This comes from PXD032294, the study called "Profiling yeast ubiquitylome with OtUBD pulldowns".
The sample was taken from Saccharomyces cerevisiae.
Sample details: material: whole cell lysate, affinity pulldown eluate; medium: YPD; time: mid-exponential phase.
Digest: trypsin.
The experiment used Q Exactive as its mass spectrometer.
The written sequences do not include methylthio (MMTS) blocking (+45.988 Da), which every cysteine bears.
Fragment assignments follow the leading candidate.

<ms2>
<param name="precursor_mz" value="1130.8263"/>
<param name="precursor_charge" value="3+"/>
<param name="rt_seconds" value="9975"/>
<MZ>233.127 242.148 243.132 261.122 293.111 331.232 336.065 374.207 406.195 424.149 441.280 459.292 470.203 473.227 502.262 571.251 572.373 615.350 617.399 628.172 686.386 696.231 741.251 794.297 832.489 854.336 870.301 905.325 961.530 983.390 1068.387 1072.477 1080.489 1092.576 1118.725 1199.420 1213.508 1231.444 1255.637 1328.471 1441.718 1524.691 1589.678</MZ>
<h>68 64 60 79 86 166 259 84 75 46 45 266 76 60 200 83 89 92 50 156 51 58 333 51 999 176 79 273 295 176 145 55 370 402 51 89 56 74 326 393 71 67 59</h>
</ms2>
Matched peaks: {"233.127": "internal-PY-CO", "242.148": "internal-LQ", "243.132": "internal-EL", "261.122": "internal-PY", "293.111": "internal-YE", "331.232": "y3", "336.065": "b3", "374.207": "internal-PYL", "406.195": "internal-YEL", "424.149": "internal-YME", "441.280": "y4-H2O", "459.292": "y4", "470.203": "internal-PPSGM", "502.262": "internal-PYLQ", "571.251": "internal-PPSGMT", "572.373": "y5", "615.350": "internal-PYLQL", "628.172": "b5", "686.386": "internal-PYLQLA", "741.251": "b6", "832.489": "y7", "854.336": "b7", "961.530": "y8", "983.390": "b8", "1080.489": "y19²⁺", "1092.576": "y9", "1213.508": "b10-H2O", "1255.637": "y10"}
Call: CADYELLEFTPPSGMTCGQYMEPYLQLAK (90%)
Formula: C149H224N32O46S6 | Theoretical neutral mass: 3389.4497 Da | Mass error: +2.2 ppm | Intensity explained: 77% | Cleavages seen: 13 of 28 | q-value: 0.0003 | From protein: Pleiotropic ABC efflux transporter of multiple drugs (PDR5, P33302) | Order not fixed by the main ion series: C1-D3, Y4-E5, F9-T10, P11-Q19, P23-Y24, L27-K29